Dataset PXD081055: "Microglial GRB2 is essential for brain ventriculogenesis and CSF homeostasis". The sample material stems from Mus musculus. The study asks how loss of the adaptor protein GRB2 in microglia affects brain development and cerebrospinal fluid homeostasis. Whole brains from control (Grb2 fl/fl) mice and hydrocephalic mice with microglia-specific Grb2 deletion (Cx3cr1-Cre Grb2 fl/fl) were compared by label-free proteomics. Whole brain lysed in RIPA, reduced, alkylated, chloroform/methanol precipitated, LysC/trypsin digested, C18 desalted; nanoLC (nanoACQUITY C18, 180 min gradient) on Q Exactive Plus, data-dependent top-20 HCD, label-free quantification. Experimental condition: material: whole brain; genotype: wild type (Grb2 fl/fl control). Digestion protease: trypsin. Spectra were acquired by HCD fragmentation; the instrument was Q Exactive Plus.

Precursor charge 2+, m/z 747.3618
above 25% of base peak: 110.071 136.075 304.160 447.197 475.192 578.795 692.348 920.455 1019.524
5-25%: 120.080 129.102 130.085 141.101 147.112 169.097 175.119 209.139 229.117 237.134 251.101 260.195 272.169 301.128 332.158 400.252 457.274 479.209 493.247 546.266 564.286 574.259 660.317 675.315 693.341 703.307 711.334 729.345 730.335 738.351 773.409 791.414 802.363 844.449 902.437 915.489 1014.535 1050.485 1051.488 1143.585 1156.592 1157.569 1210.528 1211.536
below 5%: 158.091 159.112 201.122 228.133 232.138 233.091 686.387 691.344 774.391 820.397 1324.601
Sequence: SSYHVEVQAFNGR, probability 99%
Modifications: none; Molecular formula: C65H96N20O21; Precursor mass error: +2.1 ppm; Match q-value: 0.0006; From protein: Neural cell adhesion molecule L1 (L1cam, P11627); Protein positions: 888-900; Neutral mass: 1492.709 Da; Residues the ladder does not order: S1-Y3, F10-N11
What each peak is: 920.455 (y8), 1019.524 (y9), 110.071 (imm. H), 475.192 (b4), 136.075 (imm. Y), 447.197 (a4), 578.795 (y10^2), 692.348 (y6), 791.414 (y7), 574.259 (b5), 175.119 (y1), 703.307 (b6), 546.266 (a5), 237.134 (internal HV), 564.286 (y5), 1156.592 (y10), 209.139 (internal HV-CO), 229.117 (internal VE), 301.128 (internal YH), 902.437 (y8-H2O), 493.247 (y4), 802.363 (b7), 120.080 (imm. F), 738.351 (precursor-H2O^2), 675.315 (y6-NH3), 251.101 (internal SY), 233.091 (internal SY-H2O), 201.122 (internal VE-CO), 774.391 (y7-NH3), 228.133 (internal VQ), 232.138 (y2), 158.091 (y1-NH3)